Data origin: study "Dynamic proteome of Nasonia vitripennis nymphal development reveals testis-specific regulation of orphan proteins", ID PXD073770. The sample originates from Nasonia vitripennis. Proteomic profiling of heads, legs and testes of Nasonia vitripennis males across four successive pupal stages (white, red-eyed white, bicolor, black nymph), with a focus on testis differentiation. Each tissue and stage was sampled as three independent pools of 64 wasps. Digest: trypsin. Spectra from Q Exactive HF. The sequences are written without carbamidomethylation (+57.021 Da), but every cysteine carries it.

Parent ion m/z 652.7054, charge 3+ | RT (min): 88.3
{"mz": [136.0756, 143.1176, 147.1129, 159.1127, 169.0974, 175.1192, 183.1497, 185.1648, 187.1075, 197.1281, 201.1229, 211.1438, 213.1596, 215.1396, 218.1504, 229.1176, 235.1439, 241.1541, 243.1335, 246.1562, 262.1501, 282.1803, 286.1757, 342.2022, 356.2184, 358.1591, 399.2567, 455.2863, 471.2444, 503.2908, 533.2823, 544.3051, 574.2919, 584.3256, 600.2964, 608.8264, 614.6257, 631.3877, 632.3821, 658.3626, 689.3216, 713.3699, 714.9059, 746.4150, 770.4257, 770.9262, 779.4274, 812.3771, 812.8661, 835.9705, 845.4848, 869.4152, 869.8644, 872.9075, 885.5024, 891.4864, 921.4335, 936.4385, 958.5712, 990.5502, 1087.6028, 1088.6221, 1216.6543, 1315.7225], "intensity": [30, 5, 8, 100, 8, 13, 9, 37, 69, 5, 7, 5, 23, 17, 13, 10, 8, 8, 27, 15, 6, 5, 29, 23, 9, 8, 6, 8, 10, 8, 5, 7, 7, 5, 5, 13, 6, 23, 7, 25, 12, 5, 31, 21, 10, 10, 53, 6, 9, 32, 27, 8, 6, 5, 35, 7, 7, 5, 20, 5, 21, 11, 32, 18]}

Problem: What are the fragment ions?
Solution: y1 (175.1192) | y2 (262.1501) | y4 (503.2908) | y5 (631.3877) | y6 (746.4150) | y7 (845.4848) | y8 (958.5712) | y9 (1087.6028) | y9^2 (544.3051) | y10 (1216.6543) | y10^2 (608.8264) | y11 (1315.7225) | y11^2 (658.3626) | y12^2 (714.9059) | y13^2 (779.4274) | y14^2 (835.9705) | y15^2 (885.5024) | b2 (187.1075) | b3 (286.1757) | b4 (399.2567) | b16^2 (891.4864) | y13-H2O^2 (770.4257) | b2-H2O (169.0974) | a2 (159.1127) | int. VI-CO (185.1648) | int. IS (201.1229) | int. VI (213.1596) | int. IE-CO (215.1396) | int. VE (229.1176) | int. IE (243.1335) | int. VIE (342.2022) | int. IEI (356.2184) | int. VEE (358.1591) | int. VIEI (455.2863) | int. EIVE (471.2444) | y13-H2O^2+i (770.9262)

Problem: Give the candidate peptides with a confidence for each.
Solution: SVVIEIVEEIVDKQISR, 99%

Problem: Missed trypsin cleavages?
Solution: Yes: after K13 (1 in all).

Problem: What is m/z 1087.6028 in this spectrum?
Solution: Assignment for m/z 1087.6028: y9, i.e. the last 9 residues (EIVDKQISR), charge 1+.

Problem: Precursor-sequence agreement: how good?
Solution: The error is +0.2 ppm relative to the theoretical m/z of 652.7052.